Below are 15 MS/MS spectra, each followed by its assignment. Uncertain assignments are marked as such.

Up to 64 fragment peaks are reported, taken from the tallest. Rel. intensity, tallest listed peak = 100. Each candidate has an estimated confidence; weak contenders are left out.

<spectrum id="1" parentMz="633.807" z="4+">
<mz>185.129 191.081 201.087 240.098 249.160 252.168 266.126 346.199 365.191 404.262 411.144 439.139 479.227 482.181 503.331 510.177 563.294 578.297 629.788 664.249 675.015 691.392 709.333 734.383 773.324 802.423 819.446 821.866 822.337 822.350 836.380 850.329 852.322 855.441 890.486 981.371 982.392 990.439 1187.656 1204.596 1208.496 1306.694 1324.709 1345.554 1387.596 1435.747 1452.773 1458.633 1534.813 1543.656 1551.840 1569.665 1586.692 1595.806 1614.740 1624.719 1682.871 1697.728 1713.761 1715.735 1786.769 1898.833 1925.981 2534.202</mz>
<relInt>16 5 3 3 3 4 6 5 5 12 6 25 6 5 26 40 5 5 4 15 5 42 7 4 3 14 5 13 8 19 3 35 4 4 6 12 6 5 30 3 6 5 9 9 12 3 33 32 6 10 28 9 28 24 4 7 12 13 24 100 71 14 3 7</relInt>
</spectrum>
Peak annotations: 691.392 -> y6, 510.177 -> b5, 850.329 -> b8, 1452.773 -> y14, 1187.656 -> y11, 1551.840 -> y15, 503.331 -> y4, 439.139 -> b4, 1713.761 -> b17, 664.249 -> b7, 802.423 -> y7-NH3, 1898.833 -> b19, 821.866 -> b16²⁺, 1682.871 -> y16, 404.262 -> y3, 981.371 -> b9, 1543.656 -> b15, 1345.554 -> b13, 1324.709 -> y12, 822.337 -> a8, 1624.719 -> b16-H2O, 411.144 -> a4, 890.486 -> y8, 1534.813 -> y15-NH3, 266.126 -> internal GAH, 1208.496 -> b12, 819.446 -> y7, 365.191 -> internal VGAH, 1306.694 -> y12-H2O, 482.181 -> b9-H2O²⁺, 346.199 -> y6²⁺, 675.015 -> y19³⁺, 252.168 -> y4²⁺, 1925.981 -> y18, 1435.747 -> y14-NH3
Hits:
* C(+39.99)GTHAPGWMVGAHPTVAQGMVTRK: 70%

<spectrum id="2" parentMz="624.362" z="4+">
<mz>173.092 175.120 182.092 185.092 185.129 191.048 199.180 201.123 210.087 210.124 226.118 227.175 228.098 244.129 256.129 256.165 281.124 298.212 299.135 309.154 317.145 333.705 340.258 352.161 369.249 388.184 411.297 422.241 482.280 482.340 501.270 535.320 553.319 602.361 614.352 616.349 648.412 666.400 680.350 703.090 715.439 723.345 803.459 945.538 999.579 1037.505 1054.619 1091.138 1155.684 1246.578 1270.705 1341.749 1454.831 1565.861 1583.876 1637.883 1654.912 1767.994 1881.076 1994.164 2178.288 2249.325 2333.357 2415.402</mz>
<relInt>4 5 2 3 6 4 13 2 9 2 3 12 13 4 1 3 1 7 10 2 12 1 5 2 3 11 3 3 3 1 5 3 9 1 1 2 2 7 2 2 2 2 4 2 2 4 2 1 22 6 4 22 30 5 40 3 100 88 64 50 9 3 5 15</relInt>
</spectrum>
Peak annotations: 1654.912 -> y15, 1767.994 -> y16, 1881.076 -> y17, 1994.164 -> y18, 1583.876 -> y14, 1454.831 -> y13, 1341.749 -> y12, 1155.684 -> y10, 199.180 -> internal IL-CO, 228.098 -> b2-H2O, 317.145 -> b3, 227.175 -> internal IL, 388.184 -> b4, 299.135 -> b3-H2O, 553.319 -> y5, 2178.288 -> y20, 666.400 -> y6, 298.212 -> internal AIL, 185.129 -> internal AI, 175.120 -> y1, 1565.861 -> y14-H2O, 340.258 -> internal ILL, 501.270 -> b5, 2333.357 -> y22-NH3, 244.129 -> internal TAA, 1270.705 -> y11, 173.092 -> internal TA, 803.459 -> y7, 2249.325 -> y21, 369.249 -> internal AAIL, 256.165 -> internal AAI, 411.297 -> internal AILL, 1637.883 -> y15-NH3, 226.118 -> internal TAA-H2O, 482.280 -> y4, 703.090 -> y19³⁺, 999.579 -> y9, 614.352 -> b6, 333.705 -> y6²⁺
Hits:
* (+43.01)-TTAAILLLAELADRPVHIAHVAR: 85%
Formula: C111H188N34O31
Calculated mass: 2493.4180 Da
Residues whose order the peaks leave open: T1-T2, P15-V16, H20-A22

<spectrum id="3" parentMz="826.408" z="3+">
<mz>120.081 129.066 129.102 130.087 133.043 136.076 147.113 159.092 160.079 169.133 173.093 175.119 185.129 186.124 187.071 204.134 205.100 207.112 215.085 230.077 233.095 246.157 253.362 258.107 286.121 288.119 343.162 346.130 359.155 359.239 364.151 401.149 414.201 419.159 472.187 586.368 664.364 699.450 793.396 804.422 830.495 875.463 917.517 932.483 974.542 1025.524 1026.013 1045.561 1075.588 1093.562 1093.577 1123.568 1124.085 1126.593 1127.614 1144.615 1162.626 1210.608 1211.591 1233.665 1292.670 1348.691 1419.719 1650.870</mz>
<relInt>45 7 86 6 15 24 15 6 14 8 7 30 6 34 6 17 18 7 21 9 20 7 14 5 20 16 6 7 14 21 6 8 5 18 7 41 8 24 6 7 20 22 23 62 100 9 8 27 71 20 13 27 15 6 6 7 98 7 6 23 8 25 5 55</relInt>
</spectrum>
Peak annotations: 974.542 -> y10, 1162.626 -> y12, 1075.588 -> y11, 120.081 -> F immonium, 586.368 -> y6, 175.119 -> y1, 1348.691 -> y14, 699.450 -> y7, 136.076 -> Y immonium, 917.517 -> y9, 1233.665 -> y13, 359.239 -> y3, 830.495 -> y8, 288.119 -> internal TAD, 359.155 -> internal TADA, 230.077 -> b2, 173.093 -> internal TA, 246.157 -> y2, 129.066 -> internal GA, 1144.615 -> y12-H2O, 187.071 -> internal AD, 185.129 -> internal IA, 258.107 -> internal ADA, 1419.719 -> y15
Hits:
* NDYLFRM(+15.99)TADASTGSMIGAVIAR picked at isotope +1: 98%
Formula: C105H170N30O35S2
Calculated mass: 2475.1886 Da
Residues whose order the peaks leave open: N1-D2, Y3-T8, G18-V20

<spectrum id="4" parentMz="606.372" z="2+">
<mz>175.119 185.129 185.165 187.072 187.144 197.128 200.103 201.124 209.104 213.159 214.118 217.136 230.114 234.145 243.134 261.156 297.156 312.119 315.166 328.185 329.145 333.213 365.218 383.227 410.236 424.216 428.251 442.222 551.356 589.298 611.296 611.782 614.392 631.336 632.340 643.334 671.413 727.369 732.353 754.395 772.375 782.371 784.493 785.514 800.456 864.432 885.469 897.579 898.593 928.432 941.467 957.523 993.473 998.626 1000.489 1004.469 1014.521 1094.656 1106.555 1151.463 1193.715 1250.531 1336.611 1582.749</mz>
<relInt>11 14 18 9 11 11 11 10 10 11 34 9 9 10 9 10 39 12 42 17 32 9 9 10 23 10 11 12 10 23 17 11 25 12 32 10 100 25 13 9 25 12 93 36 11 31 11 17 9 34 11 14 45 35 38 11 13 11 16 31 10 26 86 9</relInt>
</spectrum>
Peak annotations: 671.413 -> y7, 784.493 -> y8, 315.166 -> b3, 297.156 -> b3-H2O, 998.626 -> y10, 214.118 -> b2, 614.392 -> y6, 410.236 -> b4-H2O, 897.579 -> y9, 428.251 -> b4, 1094.656 -> y11-H2O, 234.145 -> y2, 333.213 -> y3
Hits:
* VNTIIGPALVSK: 99%
Formula: C55H98N14O16
Calculated mass: 1210.7285 Da
Protein match: Enolase (NEMVEDRAFT_v1g229475, A7S5Z0)
Residues whose order the peaks leave open: V1-N2, P7-L9, S11-K12

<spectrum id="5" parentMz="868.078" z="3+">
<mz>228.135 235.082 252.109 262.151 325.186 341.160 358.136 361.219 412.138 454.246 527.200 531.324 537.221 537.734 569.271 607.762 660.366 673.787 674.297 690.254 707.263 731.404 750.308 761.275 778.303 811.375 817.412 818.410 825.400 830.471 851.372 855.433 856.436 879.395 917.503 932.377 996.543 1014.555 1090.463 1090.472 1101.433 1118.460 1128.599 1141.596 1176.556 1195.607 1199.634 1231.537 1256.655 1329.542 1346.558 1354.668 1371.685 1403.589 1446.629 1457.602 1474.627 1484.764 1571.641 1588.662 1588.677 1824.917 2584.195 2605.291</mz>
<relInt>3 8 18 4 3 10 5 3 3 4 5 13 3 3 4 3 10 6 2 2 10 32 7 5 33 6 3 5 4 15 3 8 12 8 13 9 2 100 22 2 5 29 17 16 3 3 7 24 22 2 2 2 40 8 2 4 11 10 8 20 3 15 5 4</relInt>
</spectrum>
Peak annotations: 1014.555 -> y10, 1371.685 -> y14, 778.303 -> b7, 731.404 -> y7, 1118.460 -> b10, 1231.537 -> b11, 1090.463 -> a10, 1256.655 -> y13, 252.109 -> b2, 1128.599 -> y11, 830.471 -> y8, 1824.917 -> y18, 531.324 -> y5, 917.503 -> y9, 1474.627 -> b14, 707.263 -> b6, 1484.764 -> y15, 341.160 -> internal PGW, 660.366 -> y6, 932.377 -> b9, 1403.589 -> b13, 855.433 -> y17-H2O²⁺, 1571.641 -> b15-NH3, 235.082 -> b4²⁺, 1199.634 -> y12, 750.308 -> a7, 673.787 -> b12²⁺, 358.136 -> internal N(+0.98)GAN, 761.275 -> b7-NH3, 1101.433 -> b10-NH3, 1457.602 -> b14-NH3, 454.246 -> internal PGWL, 569.271 -> internal PGWLN(+0.98), 262.151 -> y2, 412.138 -> b3, 607.762 -> b11-NH3²⁺, 1588.677 -> b15, 361.219 -> y3, 1329.542 -> b12-NH3, 996.543 -> y10-H2O, 1446.629 -> a14, 1354.668 -> y14-NH3, 1346.558 -> b12
Hits:
* NHC(+57.02)GTHAPGWLN(+0.98)GANPSVAEGIVSR: 99%
Formula: C110H168N36O36S
Calculated mass: 2601.2143 Da
Protein match: UMOD/GP2/OIT3-like D8C domain-containing protein (NEMVEDRAFT_v1g242253, A7S1S9)
Residues whose order the peaks leave open: N1-H2, T5-H6, P8-G9, G21-I22, S24-R25

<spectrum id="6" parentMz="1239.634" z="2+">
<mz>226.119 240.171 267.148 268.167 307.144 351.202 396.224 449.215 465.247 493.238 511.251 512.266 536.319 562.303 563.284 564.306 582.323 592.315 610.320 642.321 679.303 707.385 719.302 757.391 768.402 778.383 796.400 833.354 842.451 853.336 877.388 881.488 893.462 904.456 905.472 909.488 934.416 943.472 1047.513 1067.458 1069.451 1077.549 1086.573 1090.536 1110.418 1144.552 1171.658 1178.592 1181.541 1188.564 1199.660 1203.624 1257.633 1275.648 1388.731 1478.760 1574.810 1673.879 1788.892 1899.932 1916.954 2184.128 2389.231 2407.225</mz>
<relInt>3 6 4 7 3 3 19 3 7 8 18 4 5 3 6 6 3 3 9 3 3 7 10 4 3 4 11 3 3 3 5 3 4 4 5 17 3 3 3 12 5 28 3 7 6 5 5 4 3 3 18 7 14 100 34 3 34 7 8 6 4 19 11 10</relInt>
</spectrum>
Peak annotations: 1275.648 -> y12, 1388.731 -> y13, 1574.810 -> y14, 1077.549 -> y10, 2184.128 -> y20, 396.224 -> internal PGIQ, 511.251 -> internal PGIQD, 1257.633 -> y12-H2O, 610.320 -> internal PGIQDV, 1788.892 -> y16, 1203.624 -> b10, 1673.879 -> y15, 268.167 -> internal PGI, 1090.536 -> b9, 707.385 -> y7, 1899.932 -> y17-NH3, 536.319 -> y5, 1178.592 -> y11, 1916.954 -> y17, 893.462 -> y8, 904.456 -> b8, 267.148 -> a2, 449.215 -> b4, 562.303 -> b5
Hits:
* FFPGIQDVWLPTPSWGNHGPIL: 99%
Formula: C121H168N28O29
Calculated mass: 2477.2532 Da
Protein match: Aspartate aminotransferase (NEMVEDRAFT_v1g86861, A7RMR5)
Residues whose order the peaks leave open: P3-G4, P13-S14, G16-N17, H18-L22

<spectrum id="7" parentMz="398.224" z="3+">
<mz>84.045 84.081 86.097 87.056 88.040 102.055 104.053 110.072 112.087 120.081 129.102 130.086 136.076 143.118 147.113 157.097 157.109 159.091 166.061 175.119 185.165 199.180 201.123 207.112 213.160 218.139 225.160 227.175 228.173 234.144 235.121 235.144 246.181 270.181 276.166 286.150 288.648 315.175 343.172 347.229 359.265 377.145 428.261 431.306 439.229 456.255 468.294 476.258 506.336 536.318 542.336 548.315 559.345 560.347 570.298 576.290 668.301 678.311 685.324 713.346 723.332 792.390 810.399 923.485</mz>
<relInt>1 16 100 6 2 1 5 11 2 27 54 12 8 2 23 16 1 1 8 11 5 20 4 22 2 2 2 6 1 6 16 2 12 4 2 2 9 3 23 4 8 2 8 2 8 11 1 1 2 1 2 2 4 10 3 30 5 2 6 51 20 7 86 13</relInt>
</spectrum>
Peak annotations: 86.097 -> L/I immonium, 129.102 -> y1-H2O, 120.081 -> F immonium, 147.113 -> y1, 343.172 -> b3, 84.081 -> K-NH3 immonium, 246.181 -> y2, 130.086 -> y1-NH3, 456.255 -> b4, 439.229 -> b4-NH3, 359.265 -> y3, 428.261 -> a4, 685.324 -> b6, 87.056 -> N immonium, 668.301 -> b6-NH3, 570.298 -> b5, 315.175 -> a3, 377.145 -> internal NDF, 286.150 -> b2, 88.040 -> D immonium, 506.336 -> y4, 112.087 -> R-NH3 immonium, 228.173 -> y2-H2O, 102.055 -> E immonium, 84.045 -> E-H2O immonium
Hits:
* REGLNDFIVK picked at isotope +2: 99%
Formula: C53H87N15O16
Calculated mass: 1189.6455 Da
Protein match: Uncharacterized protein (NEMVEDRAFT_v1g115630, A7SEW2)
Residues whose order the peaks leave open: R1-E2

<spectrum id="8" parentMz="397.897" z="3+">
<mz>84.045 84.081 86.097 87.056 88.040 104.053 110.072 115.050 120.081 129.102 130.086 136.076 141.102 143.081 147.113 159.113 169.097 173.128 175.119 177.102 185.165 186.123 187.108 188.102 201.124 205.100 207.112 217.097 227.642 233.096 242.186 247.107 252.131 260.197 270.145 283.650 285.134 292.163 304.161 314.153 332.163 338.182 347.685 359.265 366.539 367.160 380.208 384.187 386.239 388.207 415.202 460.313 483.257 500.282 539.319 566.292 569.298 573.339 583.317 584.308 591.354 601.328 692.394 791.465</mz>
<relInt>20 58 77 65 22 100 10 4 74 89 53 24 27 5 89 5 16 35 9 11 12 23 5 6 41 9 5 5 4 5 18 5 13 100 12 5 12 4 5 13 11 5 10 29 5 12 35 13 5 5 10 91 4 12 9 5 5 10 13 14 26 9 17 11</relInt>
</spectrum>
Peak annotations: 260.197 -> y2, 104.053 -> M immonium, 460.313 -> y4, 147.113 -> y1, 129.102 -> y1-H2O, 86.097 -> L/I immonium, 87.056 -> a1, 84.081 -> K-NH3 immonium, 130.086 -> y1-NH3, 201.124 -> internal VT, 173.128 -> internal VT-CO, 359.265 -> y3, 591.354 -> y5, 242.186 -> y2-H2O, 692.394 -> y6, 584.308 -> b5-NH3, 583.317 -> b5-H2O, 314.153 -> internal VTM-H2O, 384.187 -> b3-NH3, 500.282 -> b4, 791.465 -> y7, 332.163 -> internal VTM, 573.339 -> y5-H2O, 601.328 -> b5, 205.100 -> internal TM-CO, 539.319 -> y9²⁺, 188.102 -> a2, 386.239 -> internal TK(+57.02)V, 233.096 -> internal TM, 483.257 -> b4-NH3, 292.163 -> b5-H2O²⁺
Hits:
* NTK(+57.02)VTMTVLK: 50%
* (+57.02)-NTKVTMTVLK: 20%
These differ only in where the modification sits.

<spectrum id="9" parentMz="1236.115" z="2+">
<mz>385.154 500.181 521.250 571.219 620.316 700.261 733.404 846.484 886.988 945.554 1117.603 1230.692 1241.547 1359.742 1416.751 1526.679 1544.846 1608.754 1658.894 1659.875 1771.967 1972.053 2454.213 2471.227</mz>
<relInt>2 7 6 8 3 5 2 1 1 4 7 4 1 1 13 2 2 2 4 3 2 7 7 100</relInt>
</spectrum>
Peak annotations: 2471.227 -> parent, 1416.751 -> y14, 571.219 -> b5, 500.181 -> b4, 1117.603 -> y11, 1972.053 -> y19, 521.250 -> y5, 700.261 -> b6, 1658.894 -> y16, 945.554 -> y9, 1230.692 -> y12, 620.316 -> y6, 733.404 -> y7, 1544.846 -> y15, 1771.967 -> y17, 1526.679 -> b14, 385.154 -> b3, 846.484 -> y8, 1241.547 -> b11, 1359.742 -> y13
Hits:
* C(+39.99)LQDAEINKGEIGDVLLVGGMTR: 70%

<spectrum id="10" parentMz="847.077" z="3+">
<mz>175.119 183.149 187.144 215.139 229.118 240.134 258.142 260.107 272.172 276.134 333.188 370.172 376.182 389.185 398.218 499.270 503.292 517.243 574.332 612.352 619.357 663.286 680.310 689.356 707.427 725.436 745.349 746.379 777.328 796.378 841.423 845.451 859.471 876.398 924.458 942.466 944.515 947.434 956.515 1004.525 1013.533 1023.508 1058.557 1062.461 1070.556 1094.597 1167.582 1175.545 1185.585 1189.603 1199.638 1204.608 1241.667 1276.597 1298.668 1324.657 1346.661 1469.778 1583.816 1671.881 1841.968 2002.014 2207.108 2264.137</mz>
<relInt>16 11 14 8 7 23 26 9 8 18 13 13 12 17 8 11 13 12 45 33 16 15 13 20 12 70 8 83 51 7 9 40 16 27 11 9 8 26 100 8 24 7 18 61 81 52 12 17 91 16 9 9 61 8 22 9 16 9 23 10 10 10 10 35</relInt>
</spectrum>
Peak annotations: 1062.461 -> y9, 777.328 -> y6, 876.398 -> y7, 947.434 -> y8, 258.142 -> b2, 240.134 -> b2-H2O, 389.185 -> b3, 1175.545 -> y10, 175.119 -> y1, 1346.661 -> b11-H2O, 663.286 -> y5, 680.310 -> b5, 517.243 -> b4, 1276.597 -> y11, 1004.525 -> b8
Hits:
* (+43.01)-TLMQYKPVQMTIDAVNC(+57.02)AQER: 90%
Formula: C106H175N31O35S3
Calculated mass: 2538.2029 Da
Protein match: Perilipin (NEMVEDRAFT_v1g237612, A7SZB9)
Residues whose order the peaks leave open: T1-L2, K6-V8, Q9-M10, C17-E20

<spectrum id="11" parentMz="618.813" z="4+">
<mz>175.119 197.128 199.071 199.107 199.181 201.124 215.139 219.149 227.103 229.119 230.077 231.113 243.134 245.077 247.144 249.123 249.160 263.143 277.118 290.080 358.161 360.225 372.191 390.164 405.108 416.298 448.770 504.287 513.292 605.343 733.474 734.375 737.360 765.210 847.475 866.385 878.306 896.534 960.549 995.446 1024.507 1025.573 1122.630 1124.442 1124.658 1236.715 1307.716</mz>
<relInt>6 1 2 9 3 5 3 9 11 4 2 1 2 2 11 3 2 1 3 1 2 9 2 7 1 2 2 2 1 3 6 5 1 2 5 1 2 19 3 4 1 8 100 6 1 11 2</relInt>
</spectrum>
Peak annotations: 1122.630 -> y10, 896.534 -> y8, 247.144 -> b2, 227.103 -> internal PE, 219.149 -> a2, 360.225 -> b3, 199.107 -> internal PE-CO, 1025.573 -> y9, 1124.442 -> b9, 733.474 -> y7, 201.124 -> internal DL-CO, 229.119 -> internal DL, 448.770 -> y8²⁺, 416.298 -> y4, 245.077 -> internal ED, 358.161 -> internal EDL, 504.287 -> y9-H2O²⁺, 230.077 -> internal DN, 513.292 -> y9²⁺
Hits:
* VFIMDNC(+57.02)EDLIPEYLGFIKGV: 90%
Formula: C114H174N24O33S2
Calculated mass: 2471.2117 Da
Residues whose order the peaks leave open: V1-F2, M4-D9, L15-F17, I18-V21

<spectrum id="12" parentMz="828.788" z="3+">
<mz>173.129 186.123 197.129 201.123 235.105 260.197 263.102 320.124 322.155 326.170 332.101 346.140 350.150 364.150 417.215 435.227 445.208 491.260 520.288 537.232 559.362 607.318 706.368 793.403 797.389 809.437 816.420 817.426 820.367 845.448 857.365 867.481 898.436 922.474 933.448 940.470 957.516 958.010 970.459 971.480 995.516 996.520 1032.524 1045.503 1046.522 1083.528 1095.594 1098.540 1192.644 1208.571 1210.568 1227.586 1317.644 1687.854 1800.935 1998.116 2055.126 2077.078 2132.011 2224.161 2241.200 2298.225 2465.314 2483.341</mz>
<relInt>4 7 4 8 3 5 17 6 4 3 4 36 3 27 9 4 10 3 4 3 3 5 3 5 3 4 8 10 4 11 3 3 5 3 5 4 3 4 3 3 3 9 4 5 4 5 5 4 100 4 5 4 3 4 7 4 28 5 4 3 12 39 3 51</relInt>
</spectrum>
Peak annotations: 2483.341 -> parent, 2298.225 -> y21, 2055.126 -> y19, 2241.200 -> y20, 1800.935 -> b18, 186.123 -> b2, 2077.078 -> b20, 260.197 -> y2, 1998.116 -> y18, 958.010 -> b19²⁺ iso1, 1687.854 -> b17, 2224.161 -> b21, 957.516 -> b19²⁺
Hits:
* GKGWGGSLLRPEATGYGLLYFIK picked at isotope +1: 50%

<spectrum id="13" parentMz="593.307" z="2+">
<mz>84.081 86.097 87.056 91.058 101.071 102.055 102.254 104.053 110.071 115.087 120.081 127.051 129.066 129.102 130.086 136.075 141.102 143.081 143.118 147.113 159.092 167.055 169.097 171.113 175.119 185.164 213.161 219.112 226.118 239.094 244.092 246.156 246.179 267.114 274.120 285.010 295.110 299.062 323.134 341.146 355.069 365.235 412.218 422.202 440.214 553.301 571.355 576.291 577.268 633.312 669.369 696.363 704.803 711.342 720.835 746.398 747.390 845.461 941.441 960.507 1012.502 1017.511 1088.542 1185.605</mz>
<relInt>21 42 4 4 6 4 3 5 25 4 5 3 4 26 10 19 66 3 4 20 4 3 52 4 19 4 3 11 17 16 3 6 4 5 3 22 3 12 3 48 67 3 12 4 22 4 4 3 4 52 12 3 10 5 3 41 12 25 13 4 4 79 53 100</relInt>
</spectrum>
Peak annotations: 1185.605 -> parent, 1017.511 -> y9, 141.102 -> a2, 1088.542 -> y10, 169.097 -> b2, 633.312 -> y5, 341.146 -> b4, 86.097 -> L/I immonium, 746.398 -> y6, 845.461 -> y7, 440.214 -> b5, 175.119 -> y1, 226.118 -> b3, 412.218 -> a5, 246.156 -> y2, 101.071 -> Q immonium, 960.507 -> y8, 129.066 -> internal AG, 171.113 -> internal VA, 185.164 -> internal VI-CO, 553.301 -> b6, 422.202 -> b5-H2O, 143.118 -> internal VA-CO, 274.120 -> internal IC(+57.02), 323.134 -> b4-H2O, 213.161 -> internal VI, 244.092 -> internal AGD
Hits:
* PAGDVIC(+57.02)QVAR: 99%
Formula: C49H84N16O16S
Calculated mass: 1184.5972 Da
Protein match: UspA domain-containing protein (NEMVEDRAFT_v1g130660, A7ST34)
Residues whose order the peaks leave open: C7-V9

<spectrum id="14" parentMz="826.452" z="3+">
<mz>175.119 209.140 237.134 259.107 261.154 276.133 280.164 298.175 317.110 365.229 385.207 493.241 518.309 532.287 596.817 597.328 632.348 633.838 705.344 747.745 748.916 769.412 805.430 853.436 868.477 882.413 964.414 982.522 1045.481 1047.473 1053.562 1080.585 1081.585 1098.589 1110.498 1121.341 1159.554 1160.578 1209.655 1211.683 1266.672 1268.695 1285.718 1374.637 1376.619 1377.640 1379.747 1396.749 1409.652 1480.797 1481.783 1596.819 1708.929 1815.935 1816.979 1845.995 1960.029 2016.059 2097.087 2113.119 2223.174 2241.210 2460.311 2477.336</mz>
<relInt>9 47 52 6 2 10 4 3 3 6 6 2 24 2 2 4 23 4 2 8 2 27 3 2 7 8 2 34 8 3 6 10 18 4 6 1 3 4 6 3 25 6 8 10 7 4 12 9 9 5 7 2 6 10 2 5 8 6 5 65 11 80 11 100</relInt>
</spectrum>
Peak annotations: 2477.336 -> parent, 2241.210 -> y20, 2113.119 -> y19, 237.134 -> b2, 209.140 -> a2, 982.522 -> y8, 769.412 -> y6, 1266.672 -> y11, 518.309 -> y4, 632.348 -> y5, 1081.585 -> y9, 1379.747 -> y12, 2223.174 -> y20-H2O, 1080.585 -> b10-H2O, 1815.935 -> y16, 1396.749 -> b13, 175.119 -> y1, 747.745 -> y20³⁺, 1960.029 -> b18, 868.477 -> y7, 385.207 -> y6²⁺, 365.229 -> b3, 1209.655 -> y10, 1268.695 -> b12, 2016.059 -> y18, 1708.929 -> b16, 1480.797 -> y13, 1845.995 -> b17, 1098.589 -> b10, 633.838 -> y11²⁺, 280.164 -> internal PSI-H2O, 597.328 -> b11-H2O²⁺, 805.430 -> b15²⁺, 1211.683 -> b11, 298.175 -> internal PSI, 596.817 -> y10-NH3²⁺, 532.287 -> b5-NH3
Hits:
* HVKPSISTFTLGQVNVHNPFVR: 99%
Formula: C113H177N33O30
Calculated mass: 2476.3339 Da
Protein match: Vitellogenin (NEMVEDRAFT_v1g205229, A7S177)
Residues whose order the peaks leave open: H1-V2, S5-I6, S7-F9, P19-V21

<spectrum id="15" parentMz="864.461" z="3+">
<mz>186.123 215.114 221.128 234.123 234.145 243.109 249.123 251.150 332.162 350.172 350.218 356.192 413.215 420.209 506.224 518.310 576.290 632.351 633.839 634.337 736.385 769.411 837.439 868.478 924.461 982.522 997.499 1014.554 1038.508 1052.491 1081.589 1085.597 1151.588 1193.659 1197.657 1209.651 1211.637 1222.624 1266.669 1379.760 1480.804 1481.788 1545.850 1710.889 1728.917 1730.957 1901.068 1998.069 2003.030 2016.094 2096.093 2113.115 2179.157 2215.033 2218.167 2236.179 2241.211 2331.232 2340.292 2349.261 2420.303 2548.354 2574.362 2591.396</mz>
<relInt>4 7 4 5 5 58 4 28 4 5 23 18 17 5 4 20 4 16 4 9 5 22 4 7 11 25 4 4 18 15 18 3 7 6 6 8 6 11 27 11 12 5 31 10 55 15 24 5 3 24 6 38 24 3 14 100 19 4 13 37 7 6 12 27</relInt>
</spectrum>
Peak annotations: 2236.179 -> y22, 243.109 -> b3, 2349.261 -> y23, 1545.850 -> y15, 2179.157 -> y21, 2016.094 -> y20, 1901.068 -> y19, 356.192 -> b4, 1038.508 -> y10, 413.215 -> b5, 1730.957 -> y17, 2218.167 -> y22-H2O, 1222.624 -> y12, 924.461 -> y9, 1151.588 -> y11, 215.114 -> a3, 2420.303 -> y24, 736.385 -> y7, 420.209 -> y4, 1998.069 -> y20-H2O, 234.145 -> y2, 186.123 -> internal GK, 2331.232 -> y23-H2O
Hits:
* (+43.01)-GAALGYDGLGKPILALNSTTSKGESK: 85%
Formula: C112H187N31O39
Calculated mass: 2590.3602 Da
Protein match: Uncharacterized protein (NEMVEDRAFT_v1g237598, A7SYK6)
Residues whose order the peaks leave open: G1-A2, G8-L9, G10-K11, P12-L14, S18-T19, T20-K22, G23-E24, S25-K26

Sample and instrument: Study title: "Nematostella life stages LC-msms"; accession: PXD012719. The sample under study is from Nematostella vectensis. Enzyme used for proteolysis: trypsin. Spectrometer: Q Exactive. Fragment peaks have been charge-reduced to 1+ wherever their charge could be determined.